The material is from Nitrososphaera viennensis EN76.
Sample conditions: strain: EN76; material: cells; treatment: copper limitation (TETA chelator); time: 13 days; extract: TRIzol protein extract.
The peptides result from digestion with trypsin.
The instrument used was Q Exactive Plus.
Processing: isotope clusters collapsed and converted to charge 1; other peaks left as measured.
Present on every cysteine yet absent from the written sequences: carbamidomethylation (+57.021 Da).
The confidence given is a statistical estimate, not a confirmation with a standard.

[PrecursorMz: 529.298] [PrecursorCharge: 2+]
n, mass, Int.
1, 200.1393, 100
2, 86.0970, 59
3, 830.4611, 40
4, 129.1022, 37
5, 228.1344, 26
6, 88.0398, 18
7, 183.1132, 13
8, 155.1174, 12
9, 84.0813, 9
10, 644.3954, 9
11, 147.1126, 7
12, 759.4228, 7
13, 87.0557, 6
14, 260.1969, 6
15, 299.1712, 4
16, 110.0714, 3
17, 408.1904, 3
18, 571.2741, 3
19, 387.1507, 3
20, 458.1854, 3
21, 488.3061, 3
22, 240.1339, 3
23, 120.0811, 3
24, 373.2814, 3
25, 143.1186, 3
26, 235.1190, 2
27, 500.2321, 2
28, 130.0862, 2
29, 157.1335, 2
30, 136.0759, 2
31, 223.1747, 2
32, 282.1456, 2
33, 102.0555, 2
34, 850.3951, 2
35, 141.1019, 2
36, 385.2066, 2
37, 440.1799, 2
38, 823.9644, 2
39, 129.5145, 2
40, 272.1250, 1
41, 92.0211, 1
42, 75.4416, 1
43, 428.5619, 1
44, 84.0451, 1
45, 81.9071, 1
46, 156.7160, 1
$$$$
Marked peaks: 200.1393 (a2); 86.0970 (imm L/I); 830.4611 (y8); 129.1022 (y1-H2O); 228.1344 (b2); 88.0398 (imm D); 84.0813 (imm K-NH3); 644.3954 (y6); 147.1126 (y1); 759.4228 (y7); 87.0557 (a1); 260.1969 (y2); 299.1712 (b3); 387.1507 (int(DGVD)); 488.3061 (y4); 373.2814 (y3); 130.0862 (y1-NH3); 282.1456 (b3-NH3); 385.2066 (int(GVDI)); 272.1250 (int(DGV))
Leading candidate: NLADGVDILK
Chance of being right: 0.99
Modified residues: none; Formula: C46H80N12O16; Monoisotopic mass: 1056.5815 Da; Matched intensity: 82%; Cleavages seen: 7 of 9; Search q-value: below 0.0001; Organism: Nitrososphaera viennensis; Measured neutral mass: 1056.581 Da; Order not shown by the fragments: N1-L2, G5-V6